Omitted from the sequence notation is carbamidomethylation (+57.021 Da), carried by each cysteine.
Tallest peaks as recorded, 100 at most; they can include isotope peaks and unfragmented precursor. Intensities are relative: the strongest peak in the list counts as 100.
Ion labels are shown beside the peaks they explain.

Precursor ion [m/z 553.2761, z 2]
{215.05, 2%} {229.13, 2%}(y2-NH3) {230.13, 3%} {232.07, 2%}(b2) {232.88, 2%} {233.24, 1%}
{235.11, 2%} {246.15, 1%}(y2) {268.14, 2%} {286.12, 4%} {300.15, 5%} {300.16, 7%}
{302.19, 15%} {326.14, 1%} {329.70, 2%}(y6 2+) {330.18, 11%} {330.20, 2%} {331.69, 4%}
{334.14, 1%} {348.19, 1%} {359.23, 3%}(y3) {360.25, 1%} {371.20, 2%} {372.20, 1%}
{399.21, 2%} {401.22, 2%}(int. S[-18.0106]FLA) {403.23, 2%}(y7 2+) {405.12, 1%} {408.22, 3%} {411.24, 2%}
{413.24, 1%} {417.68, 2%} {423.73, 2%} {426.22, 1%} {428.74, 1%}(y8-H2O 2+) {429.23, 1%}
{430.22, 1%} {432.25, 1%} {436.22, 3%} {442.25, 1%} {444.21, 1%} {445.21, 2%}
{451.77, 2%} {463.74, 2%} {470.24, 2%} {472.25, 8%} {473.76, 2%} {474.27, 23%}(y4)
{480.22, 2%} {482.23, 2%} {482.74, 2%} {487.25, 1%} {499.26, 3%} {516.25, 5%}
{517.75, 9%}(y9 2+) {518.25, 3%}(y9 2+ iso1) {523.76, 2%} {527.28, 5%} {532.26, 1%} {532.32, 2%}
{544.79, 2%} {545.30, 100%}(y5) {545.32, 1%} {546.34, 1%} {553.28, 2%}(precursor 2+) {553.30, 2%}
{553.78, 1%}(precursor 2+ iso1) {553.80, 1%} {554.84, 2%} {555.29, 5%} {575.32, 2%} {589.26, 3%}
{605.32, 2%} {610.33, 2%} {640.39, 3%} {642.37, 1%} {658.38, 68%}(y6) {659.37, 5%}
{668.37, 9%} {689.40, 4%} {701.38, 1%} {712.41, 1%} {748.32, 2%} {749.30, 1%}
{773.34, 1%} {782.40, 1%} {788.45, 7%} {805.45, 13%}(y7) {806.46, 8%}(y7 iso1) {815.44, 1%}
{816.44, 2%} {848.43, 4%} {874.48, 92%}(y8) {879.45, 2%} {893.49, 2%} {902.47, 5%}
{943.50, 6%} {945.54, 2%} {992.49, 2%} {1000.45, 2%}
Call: ACS[-18.0106]FLADLAR (prob. 90%)
Formula: C48H76N14O14S | Monoisotopic mass: 1104.5386 Da | Intensity explained: 60% | Cleavages seen: 8 of 9 | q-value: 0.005 | From protein: Small ribosomal subunit protein uS2 (rpsB, B2UPX6) | Protein's organism: Akkermansia muciniphila | Precursor neutral mass: 1104.538 Da | Order taken from the database: A9-R10

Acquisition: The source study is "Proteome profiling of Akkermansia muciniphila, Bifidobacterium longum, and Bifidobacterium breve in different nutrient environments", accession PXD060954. This sample is of Akkermansia muciniphila ATCC BAA-835 origin. Conditions of this sample: strain: ATCC BAA-835; treatment: monoculture; medium: BHI base medium; material: cell pellet; time: 24 h. Digest: trypsin. Instrument for these spectra: timsTOF Pro.